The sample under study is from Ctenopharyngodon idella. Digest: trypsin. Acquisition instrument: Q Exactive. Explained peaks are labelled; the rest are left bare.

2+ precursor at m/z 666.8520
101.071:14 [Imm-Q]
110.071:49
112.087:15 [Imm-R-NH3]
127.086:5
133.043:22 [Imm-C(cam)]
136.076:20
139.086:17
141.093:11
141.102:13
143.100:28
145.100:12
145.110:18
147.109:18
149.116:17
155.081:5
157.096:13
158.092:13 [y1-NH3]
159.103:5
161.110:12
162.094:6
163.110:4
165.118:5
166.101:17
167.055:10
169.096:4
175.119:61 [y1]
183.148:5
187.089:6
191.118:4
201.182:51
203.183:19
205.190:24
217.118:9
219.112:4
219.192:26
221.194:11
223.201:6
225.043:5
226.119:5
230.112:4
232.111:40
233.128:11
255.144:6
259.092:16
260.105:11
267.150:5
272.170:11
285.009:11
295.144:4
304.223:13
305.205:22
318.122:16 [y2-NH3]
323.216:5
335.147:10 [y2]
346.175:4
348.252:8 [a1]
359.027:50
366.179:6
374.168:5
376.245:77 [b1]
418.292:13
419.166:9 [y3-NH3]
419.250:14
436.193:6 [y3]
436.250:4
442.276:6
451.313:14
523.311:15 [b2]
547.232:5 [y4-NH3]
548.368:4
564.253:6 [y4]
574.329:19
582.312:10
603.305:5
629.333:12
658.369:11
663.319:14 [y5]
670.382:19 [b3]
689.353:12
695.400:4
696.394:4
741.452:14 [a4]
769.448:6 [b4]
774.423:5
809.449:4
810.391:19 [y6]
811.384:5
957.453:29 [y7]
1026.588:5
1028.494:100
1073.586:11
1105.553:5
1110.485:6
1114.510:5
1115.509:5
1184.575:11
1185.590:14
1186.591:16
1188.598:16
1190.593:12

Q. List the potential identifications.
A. [iTRAQ8plex]-AFFVQTC[Carbamidomethyl]R [0.99]

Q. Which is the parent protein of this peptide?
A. High mobility group protein B2 (HMGB2a, X2BZR8), residues 16 to 23.

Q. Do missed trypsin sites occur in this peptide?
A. None present.